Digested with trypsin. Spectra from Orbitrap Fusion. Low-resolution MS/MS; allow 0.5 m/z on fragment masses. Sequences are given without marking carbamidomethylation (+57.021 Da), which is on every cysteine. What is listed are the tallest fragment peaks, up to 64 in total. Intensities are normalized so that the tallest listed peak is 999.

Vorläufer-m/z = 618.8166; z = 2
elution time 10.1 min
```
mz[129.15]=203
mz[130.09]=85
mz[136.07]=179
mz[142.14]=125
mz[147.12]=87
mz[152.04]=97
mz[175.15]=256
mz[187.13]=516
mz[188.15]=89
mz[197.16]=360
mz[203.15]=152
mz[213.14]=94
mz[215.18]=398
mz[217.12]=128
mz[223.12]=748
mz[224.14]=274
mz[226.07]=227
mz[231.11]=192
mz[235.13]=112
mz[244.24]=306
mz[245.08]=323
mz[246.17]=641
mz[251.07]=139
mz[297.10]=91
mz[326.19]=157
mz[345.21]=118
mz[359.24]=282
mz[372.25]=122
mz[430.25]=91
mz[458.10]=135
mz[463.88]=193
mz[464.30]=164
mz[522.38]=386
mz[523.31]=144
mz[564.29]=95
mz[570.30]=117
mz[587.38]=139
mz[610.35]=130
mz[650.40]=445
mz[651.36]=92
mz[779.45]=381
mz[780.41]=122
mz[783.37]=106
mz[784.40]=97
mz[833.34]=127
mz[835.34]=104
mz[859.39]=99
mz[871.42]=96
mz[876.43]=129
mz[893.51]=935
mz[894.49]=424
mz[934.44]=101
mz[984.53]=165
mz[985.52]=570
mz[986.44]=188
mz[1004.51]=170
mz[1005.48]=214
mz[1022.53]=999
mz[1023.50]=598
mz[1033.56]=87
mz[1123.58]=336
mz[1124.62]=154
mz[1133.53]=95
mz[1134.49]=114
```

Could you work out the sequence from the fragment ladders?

In neutral form, the 2+ precursor at m/z 618.8166 has a mass of 1235.619 Da.

y ions read from the C-terminal end; the starting point is water plus a proton (19.018):
y1 175.15: +156.13 = R
y2 246.17: +71.02 = A
y3 359.24: +113.07 = L/I
y4 522.38: +163.14 = Y
y5 650.40: +128.02 = K/Q
y6 779.45: +129.05 = E
y7 893.51: +114.06 = N
y8 1022.53: +129.02 = E
y9 1123.58: +101.05 = T
Subtracting the last y ion from MH+: 113.05 = L/I

Reading from the N-terminal end, the b series starts at a proton (1.007):
b2 215.18: +214.17 = maybe D + V, or L/I + T; order not shown
b(n) 587.38: +372.20 = maybe W + W

matched_peptide = LTENEQYIAR; calculated_mass = 1235.615 Da. The masses do not tell L from I or K from Q, so that choice is not read from the ladders.

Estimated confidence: 99%
Fragment matches: [(175.15, "y(1)"), (246.17, "y(2)"), (359.24, "y(3)"), (522.38, "y(4)"), (650.40, "y(5)"), (779.45, "y(6)"), (893.51, "y(7)"), (1022.53, "y(8)"), (1123.58, "y(9)"), (215.18, "b(2)"), (587.38, "b(5)"), (876.43, "y(7)-NH3"), (1004.51, "y(8)-H2O"), (1005.48, "y(8)-NH3"), (197.16, "b(2)-H2O"), (326.19, "b(3)-H2O"), (570.30, "b(5)-NH3"), (187.13, "a(2)"), (430.25, "a(4)"), (136.07, "Y immonium"), (523.31, "y(4) isotope"), (651.36, "y(5) isotope"), (780.41, "y(6) isotope"), (894.49, "y(7) isotope"), (1023.50, "y(8) isotope"), (1124.62, "y(9) isotope")]